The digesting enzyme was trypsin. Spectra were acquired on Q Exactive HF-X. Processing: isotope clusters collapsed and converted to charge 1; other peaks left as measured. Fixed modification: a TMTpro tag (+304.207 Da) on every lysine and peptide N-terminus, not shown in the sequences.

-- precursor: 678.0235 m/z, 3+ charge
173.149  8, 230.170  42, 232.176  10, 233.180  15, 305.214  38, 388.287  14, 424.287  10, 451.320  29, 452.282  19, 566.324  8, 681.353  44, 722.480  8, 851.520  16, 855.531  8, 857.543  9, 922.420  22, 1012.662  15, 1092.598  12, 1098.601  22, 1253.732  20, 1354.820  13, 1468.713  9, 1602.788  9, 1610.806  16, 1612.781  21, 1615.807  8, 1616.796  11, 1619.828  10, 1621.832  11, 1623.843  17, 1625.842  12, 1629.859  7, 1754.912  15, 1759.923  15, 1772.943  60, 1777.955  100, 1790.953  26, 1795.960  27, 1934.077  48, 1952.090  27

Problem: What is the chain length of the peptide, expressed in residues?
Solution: Peptide length = 9 residues.

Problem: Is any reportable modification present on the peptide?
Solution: Yes. Modification(s): phosphorylation on S5.

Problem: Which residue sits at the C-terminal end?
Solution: The residue is lysine (K).

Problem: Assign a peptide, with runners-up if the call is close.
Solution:
* FNDGS[+79.9663]DEKK, 99%

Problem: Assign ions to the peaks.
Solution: 451.320 [y1]; 1012.662 [y3]; 452.282 [b1]; 566.324 [b2]; 681.353 [b3]; 1253.732 [y6-98]; 922.420 [b6-98]; 424.287 [a1]; 305.214 [intact tag]

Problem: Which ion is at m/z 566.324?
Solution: The identity of the m/z 566.324 peak is b2: the first 2 residues (FN), charge 1+.

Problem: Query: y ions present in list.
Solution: y1 and y3.